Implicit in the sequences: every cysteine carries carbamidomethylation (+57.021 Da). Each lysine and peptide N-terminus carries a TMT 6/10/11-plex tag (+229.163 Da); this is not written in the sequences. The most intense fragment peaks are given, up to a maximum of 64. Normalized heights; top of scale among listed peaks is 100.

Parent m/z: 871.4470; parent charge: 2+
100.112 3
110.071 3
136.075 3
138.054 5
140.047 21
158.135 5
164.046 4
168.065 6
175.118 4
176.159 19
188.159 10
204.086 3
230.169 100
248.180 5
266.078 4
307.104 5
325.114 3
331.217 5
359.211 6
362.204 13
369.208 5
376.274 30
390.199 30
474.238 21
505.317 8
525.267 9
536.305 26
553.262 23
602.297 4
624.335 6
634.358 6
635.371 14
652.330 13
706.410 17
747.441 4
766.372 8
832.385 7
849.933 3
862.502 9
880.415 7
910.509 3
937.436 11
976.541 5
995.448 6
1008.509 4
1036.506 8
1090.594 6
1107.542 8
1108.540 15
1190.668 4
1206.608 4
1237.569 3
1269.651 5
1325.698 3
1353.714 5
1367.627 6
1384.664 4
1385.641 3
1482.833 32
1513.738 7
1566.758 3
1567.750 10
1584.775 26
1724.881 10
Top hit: EDQTEYLEEK
Probability correct: 0.99
Modified residues: only the fixed ones
Mass error: -1.7 ppm
Cleavages seen: 8 of 9
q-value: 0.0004
Observed mass: 1740.879 Da
Order not fixed by the main ion series: T4-E5
Matched peaks: {"136.075": "imm Y", "230.169": "intact tag", "331.217": "a1", "359.211": "b1", "376.274": "y1", "474.238": "b2", "505.317": "y2", "602.297": "b3", "634.358": "y3", "747.441": "y4", "832.385": "b5", "910.509": "y5", "995.448": "b6", "1108.540": "b7", "1237.569": "b8"}

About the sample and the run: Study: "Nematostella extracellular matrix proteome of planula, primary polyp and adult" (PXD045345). Biological source: Nematostella vectensis. Sample conditions: material: decellularized mesoglea (extracellular matrix). Enzyme: trypsin. Acquisition instrument: Q Exactive.